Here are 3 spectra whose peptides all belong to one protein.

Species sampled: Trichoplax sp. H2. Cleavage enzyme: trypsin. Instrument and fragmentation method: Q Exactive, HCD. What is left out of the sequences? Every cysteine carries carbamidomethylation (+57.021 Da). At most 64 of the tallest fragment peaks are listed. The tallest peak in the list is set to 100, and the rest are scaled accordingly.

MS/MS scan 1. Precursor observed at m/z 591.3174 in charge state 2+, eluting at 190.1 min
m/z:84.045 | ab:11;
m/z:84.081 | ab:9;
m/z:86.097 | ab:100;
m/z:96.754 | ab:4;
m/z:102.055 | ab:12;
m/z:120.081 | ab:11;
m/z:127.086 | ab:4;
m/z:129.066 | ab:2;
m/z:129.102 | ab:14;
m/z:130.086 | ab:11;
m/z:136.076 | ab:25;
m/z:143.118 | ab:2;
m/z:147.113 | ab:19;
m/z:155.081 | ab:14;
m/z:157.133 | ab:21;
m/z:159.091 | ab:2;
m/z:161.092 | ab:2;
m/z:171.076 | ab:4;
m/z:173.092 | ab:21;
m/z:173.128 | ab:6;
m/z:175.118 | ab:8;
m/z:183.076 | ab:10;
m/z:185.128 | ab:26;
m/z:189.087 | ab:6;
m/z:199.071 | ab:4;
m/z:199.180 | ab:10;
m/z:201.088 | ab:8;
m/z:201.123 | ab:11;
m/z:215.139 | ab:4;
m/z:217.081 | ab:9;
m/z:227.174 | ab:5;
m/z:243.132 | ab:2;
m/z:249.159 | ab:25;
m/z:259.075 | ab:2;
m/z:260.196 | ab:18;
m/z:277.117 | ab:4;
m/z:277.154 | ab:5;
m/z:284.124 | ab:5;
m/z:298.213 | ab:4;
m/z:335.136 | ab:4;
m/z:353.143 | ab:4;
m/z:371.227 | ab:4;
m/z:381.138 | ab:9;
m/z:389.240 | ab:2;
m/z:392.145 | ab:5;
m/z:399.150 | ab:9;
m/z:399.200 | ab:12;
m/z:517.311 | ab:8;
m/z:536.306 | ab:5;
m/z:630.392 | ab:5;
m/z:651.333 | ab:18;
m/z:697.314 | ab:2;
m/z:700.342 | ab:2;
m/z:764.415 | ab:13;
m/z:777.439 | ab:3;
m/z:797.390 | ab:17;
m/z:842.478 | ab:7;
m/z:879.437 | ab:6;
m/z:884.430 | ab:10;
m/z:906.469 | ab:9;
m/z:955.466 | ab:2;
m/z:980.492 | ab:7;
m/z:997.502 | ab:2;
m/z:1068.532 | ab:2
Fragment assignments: 175.118 y1+ +R, 700.342 y5+, 797.390 y6+ +P, 399.200 y6++, 884.430 y7+ +S, 997.502 y8+ +L, 1068.532 y9+ +A, 185.128 b2+ +IA, 298.213 b3+ +L, 980.492 y8-NH3+, 157.133 a2+, 86.097 imm L/I, 120.081 imm F, 136.076 imm Y
Ranked matches: {"IALSPFNTYR": "very high"}
Likely also present: EATDLDFELK (2+), giving 147.113 y1+, 201.088 b2+, 260.196 y2+, 389.240 y3+, 536.306 y4+, 651.333 y5+, 764.415 y6+

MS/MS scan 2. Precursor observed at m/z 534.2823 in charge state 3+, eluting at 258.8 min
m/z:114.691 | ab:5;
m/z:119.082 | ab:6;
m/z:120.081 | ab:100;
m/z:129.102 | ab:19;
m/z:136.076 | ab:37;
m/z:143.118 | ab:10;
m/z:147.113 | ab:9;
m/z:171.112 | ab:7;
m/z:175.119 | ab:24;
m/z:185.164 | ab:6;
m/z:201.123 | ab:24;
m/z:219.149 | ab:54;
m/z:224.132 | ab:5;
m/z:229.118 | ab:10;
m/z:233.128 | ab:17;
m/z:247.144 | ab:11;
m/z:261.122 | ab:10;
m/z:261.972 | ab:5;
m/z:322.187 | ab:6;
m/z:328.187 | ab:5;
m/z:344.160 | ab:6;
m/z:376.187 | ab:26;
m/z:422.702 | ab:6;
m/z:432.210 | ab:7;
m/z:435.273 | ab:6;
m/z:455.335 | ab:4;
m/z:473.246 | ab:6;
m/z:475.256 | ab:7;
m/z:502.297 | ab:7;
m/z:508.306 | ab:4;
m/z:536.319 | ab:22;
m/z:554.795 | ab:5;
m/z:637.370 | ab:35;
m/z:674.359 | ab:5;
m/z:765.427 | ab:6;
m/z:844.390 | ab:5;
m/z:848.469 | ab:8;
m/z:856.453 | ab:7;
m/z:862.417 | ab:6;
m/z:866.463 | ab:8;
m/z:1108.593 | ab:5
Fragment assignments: 175.119 y1+ +R, 322.187 y2+ +F, 435.273 y3+ +L, 536.319 y4+ +T, 637.370 y5+ +T, 765.427 y6+ +Q, 866.463 y7+ +T, 247.144 b2+ +FV, 376.187 b3+ +E, 475.256 b4+ +V, 848.469 y7-H2O+, 1108.593 y9-H2O+, 554.795 y9-H2O++, 219.149 a2+, 201.123 VE-CO internal, 229.118 VE internal, 233.128 PY-CO internal, 261.122 PY internal, 328.187 VEV internal, 432.210 TQTT internal, 120.081 imm F, 136.076 imm Y
Ranked matches: {"FVEVPYTQTTLFR": "very high"}

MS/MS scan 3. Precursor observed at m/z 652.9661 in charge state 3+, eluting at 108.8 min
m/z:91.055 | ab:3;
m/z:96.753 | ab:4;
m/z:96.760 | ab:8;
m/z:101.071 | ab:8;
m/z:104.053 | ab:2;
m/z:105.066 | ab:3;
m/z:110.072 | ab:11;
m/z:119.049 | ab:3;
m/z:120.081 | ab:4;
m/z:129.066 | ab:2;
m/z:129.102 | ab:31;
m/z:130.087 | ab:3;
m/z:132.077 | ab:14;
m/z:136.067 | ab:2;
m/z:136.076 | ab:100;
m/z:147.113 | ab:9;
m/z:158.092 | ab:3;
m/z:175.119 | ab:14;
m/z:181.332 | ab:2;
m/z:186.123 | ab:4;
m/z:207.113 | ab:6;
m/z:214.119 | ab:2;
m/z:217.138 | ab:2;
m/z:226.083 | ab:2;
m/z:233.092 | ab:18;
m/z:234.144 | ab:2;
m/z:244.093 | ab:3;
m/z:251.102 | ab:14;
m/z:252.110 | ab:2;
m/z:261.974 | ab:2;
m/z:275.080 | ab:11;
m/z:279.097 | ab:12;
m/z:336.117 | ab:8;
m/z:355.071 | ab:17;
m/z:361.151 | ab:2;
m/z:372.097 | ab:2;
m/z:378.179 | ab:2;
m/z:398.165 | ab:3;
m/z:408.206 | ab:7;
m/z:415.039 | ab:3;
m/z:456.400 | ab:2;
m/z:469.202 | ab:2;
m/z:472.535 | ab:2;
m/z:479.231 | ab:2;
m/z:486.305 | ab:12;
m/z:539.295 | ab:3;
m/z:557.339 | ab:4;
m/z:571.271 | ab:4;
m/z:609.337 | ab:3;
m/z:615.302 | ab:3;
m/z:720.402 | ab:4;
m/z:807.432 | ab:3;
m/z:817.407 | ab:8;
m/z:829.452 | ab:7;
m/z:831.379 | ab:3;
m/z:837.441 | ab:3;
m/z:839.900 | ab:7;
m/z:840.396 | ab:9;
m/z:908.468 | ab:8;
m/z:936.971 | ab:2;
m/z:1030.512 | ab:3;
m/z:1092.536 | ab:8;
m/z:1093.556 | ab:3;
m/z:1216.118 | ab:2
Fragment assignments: 175.119 y1+ +R, 486.305 y4+ +PTL, 557.339 y5+ +A, 720.402 y6+ +Y, 807.432 y7+ +S, 1092.536 y10+ +GNN, 615.302 y11++ +H, 839.900 y16++, 279.097 b2+ +YD, 336.117 b3+ +G, 158.092 y1-NH3+, 186.123 y3-H2O++, 831.379 y16-NH3++, 251.102 a2+, 101.071 GA-CO internal, 129.066 GA internal, 244.093 DGA internal, 110.072 imm H, 136.076 imm Y, 840.396 y16++ isotope
Ranked matches: {"YDGAASYHGNNSYAPTLR": "very high"}

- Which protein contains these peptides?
  Uncharacterized protein (TRIADDRAFT_62006, B3SCK6, Trichoplax adhaerens).

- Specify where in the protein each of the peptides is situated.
  FVEVPYTQTTLFR (452-464), IALSPFNTYR (703-712), YDGAASYHGNNSYAPTLR (1279-1296).

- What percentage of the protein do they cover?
  The sequence coverage is 41 of 1318 residues, equal to 3%.